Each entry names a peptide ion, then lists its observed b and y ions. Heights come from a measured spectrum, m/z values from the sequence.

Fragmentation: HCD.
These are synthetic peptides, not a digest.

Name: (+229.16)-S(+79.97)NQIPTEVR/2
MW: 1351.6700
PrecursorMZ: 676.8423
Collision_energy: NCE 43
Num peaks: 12
175.119 75 y1
274.187 100 y2
397.169 5 b1
403.230 4 y3
504.278 3 y4
511.211 2 b2
601.330 31 y5
639.270 10 b3
714.414 6 y6
752.354 5 b4
842.473 3 y7
956.516 5 y8

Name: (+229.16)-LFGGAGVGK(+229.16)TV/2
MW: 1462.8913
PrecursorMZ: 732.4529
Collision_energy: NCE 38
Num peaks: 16
343.254 100 b1
490.323 37 b2
547.344 21 b3
576.392 14 y3
604.366 19 b4
623.390 33 b9++
633.413 53 y4
673.913 22 b10++
675.403 19 b5
789.503 27 y6
831.493 25 b7
860.540 10 y7
888.514 9 b8
917.562 15 y8
974.583 37 y9
1121.652 54 y10

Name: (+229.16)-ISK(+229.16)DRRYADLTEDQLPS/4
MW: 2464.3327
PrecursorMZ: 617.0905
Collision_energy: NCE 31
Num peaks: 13
203.103 100 y2
316.187 2 y3
451.789 3 b4++
521.972 6 b9+++
593.349 1 b11+++
636.363 3 b12+++
674.706 46 b13+++
717.392 83 b14+++
755.086 32 b15+++
782.454 3 b9++
902.571 2 b4
1011.555 3 b13++
1075.584 7 b14++

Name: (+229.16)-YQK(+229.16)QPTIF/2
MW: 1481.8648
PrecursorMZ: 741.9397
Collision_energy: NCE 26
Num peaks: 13
279.170 2 y2
393.234 7 b1
477.271 10 y4
503.808 35 b4++
521.292 6 b2
552.334 3 b5++
602.858 65 b6++
659.400 100 b7++
878.550 6 b3
962.587 6 y6
1006.609 20 b4
1090.646 7 y7
1204.709 2 b6

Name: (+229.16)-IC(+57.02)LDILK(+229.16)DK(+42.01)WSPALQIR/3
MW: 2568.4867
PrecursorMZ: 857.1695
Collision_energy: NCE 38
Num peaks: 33
175.119 55 y1
288.203 11 y2
343.254 60 b1
416.262 9 y3
503.285 25 b2
529.346 8 y4
600.383 7 y5
616.369 12 b3
657.915 29 b7++
697.436 54 y6
715.428 100 b8++
731.396 86 b4
784.468 44 y7
800.481 39 b9++
806.972 15 y11++
844.480 22 b5
863.514 27 y12++
893.521 37 b10++
920.056 63 y13++
937.036 33 b11++
957.564 19 b6
970.547 34 y8
977.570 15 y14++
985.563 4 b12++
1021.081 32 b13++
1034.112 12 y15++
1077.624 13 b14++
1114.127 35 y16++
1140.652 66 y9
1141.653 50 b15++
1198.195 11 b16++
1255.679 24 y10
1612.937 6 y11

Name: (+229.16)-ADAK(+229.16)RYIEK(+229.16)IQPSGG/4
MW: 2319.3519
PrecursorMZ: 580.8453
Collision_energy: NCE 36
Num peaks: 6
220.093 20 y3
317.146 100 y4
416.234 60 b2
626.059 20 b10+++
635.716 80 y13+++
668.745 100 b11+++